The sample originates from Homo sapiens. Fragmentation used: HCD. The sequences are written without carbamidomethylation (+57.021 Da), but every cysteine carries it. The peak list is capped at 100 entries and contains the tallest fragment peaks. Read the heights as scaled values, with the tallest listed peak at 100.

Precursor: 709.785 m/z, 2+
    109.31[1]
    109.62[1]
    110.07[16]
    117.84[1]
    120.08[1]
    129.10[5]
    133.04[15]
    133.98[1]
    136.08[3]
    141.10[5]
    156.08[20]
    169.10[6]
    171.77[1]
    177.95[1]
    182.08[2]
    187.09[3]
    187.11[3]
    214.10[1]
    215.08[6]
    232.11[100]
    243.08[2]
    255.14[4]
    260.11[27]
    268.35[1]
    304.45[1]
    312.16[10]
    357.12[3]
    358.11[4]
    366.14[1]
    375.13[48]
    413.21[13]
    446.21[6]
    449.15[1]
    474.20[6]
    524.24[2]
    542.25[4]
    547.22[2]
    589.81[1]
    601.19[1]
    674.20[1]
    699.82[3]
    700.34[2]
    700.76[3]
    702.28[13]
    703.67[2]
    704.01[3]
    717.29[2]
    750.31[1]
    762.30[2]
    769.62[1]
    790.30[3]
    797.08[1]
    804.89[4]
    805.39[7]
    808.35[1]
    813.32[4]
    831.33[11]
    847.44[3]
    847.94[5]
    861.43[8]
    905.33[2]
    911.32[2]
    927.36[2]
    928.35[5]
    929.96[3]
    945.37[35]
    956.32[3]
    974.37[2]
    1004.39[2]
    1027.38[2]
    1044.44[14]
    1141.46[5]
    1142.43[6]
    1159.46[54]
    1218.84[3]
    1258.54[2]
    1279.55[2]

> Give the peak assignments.
y1 +H (156.08); y2 +V (255.14); y3 +G (312.16); y4 +T (413.21); y5 +E (542.25); y6 +C (702.28); y7 +E (831.33); y8 +N (945.37); y9 +V (1044.44); y10 +D (1159.46); y11 +V (1258.54); b2 +CV (260.11); b3 +D (375.13); b4 +V (474.20); b6 +NE (717.29); y5-H2O (524.24); y7-H2O (813.32); y8-H2O (927.36); y8-NH3 (928.35); y10-H2O (1141.46); y10-NH3 (1142.43); b3-H2O (357.12); a1 (133.04); a2 (232.11); a4 (446.21); immonium H (110.07)

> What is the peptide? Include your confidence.
CVDVNECETGVH (0.99)